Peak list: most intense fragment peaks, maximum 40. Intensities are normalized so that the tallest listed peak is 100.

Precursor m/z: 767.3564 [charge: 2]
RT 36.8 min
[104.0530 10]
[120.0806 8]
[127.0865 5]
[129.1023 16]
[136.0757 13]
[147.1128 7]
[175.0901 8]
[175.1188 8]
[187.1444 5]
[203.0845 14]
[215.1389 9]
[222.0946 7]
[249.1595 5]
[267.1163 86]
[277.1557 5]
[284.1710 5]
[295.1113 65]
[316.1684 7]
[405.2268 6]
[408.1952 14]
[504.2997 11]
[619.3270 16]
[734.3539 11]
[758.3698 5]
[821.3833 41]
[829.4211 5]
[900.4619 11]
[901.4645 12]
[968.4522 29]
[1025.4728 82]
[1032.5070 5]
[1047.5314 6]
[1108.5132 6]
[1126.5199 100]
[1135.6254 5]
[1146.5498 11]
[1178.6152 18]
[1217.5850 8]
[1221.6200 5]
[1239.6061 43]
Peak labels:
| m/z | ion |
|---|---|
| 175.1188 | y1 +R |
| 405.2268 | y3 +VM |
| 504.2997 | y4 +V |
| 619.3270 | y5 +D |
| 734.3539 | y6 +D |
| 821.3833 | y7 +S |
| 968.4522 | y8 +F |
| 1025.4728 | y9 +G |
| 1126.5199 | y10 +T |
| 1239.6061 | y11 +L |
| 295.1113 | b2 +MY |
| 408.1952 | b3 +L |
| 1108.5132 | y10-H2O |
| 267.1163 | a2 |
| 187.1444 | LT-CO internal |
| 215.1389 | LT internal |
| 249.1595 | YL-CO internal |
| 277.1557 | YL internal |
| 104.0530 | Imm-M |
| 120.0806 | Imm-F |
| 136.0757 | Imm-Y |
Proposed sequence: MYLTGFSDDVVMR
Confidence in the match: 0.99
PTMs: none; Monoisotopic mass: 1532.7003 Da; Bonds covered: 10 of 12; Protein match: Gliding motility protein SprA N-terminal domain-containing protein (Celly_1877, F0RCK3); Taxon: Cellulophaga lytica; Stretches of unproven order: M1-Y2, V11-M12

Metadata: Organisms in this study: Cellulophaga lytica and Pseudosulfitobacter pseudonitzschiae. Experimental condition: material: cells from agar colonies; medium: RMAR agar (1.2% agar). Peptides were produced with trypsin as the protease. The instrument was Orbitrap Exploris 480, and the fragmentation method was HCD.